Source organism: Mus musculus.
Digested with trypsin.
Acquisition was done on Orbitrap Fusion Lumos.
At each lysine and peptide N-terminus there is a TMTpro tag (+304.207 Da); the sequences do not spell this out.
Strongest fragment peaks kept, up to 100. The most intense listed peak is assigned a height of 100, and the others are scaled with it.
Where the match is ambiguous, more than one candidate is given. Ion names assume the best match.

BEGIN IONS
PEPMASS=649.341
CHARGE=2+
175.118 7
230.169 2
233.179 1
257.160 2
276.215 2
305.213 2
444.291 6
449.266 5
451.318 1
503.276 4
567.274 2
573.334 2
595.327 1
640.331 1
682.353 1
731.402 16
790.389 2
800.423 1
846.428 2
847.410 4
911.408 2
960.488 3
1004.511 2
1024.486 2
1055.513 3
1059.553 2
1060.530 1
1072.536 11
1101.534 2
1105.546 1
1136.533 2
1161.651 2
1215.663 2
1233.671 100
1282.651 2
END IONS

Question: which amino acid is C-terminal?
Arginine (R)

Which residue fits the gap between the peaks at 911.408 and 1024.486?
The residue mass of leucine or isoleucine (L/I) is 113.084, which matches the gap of 113.078.

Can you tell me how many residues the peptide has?
It contains 9 residues.

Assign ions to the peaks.
175.118 y1, 444.291 y4, 573.334 y5, 731.402 y7, 846.428 y8, 567.274 b2, 911.408 b6, 1024.486 b7, 257.160 y2-17, 503.276 b2-64, 790.389 b5-64, 847.410 b6-64, 960.488 b7-64, 1059.553 b8-64, 1105.546 b8-18, 640.331 prec-18(2+), 305.213 tag ion

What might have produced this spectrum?
M[Oxidation]DGTEGLVR
Estimated probability: 99%

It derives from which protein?
ATP synthase F(1) complex catalytic subunit beta, mitochondrial (Atp5f1b, P56480), residues 113 to 121.

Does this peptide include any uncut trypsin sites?
None.

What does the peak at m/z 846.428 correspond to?
At m/z 846.428: y8, corresponding to the last 8 residues (DGTEGLVR), charge 1+.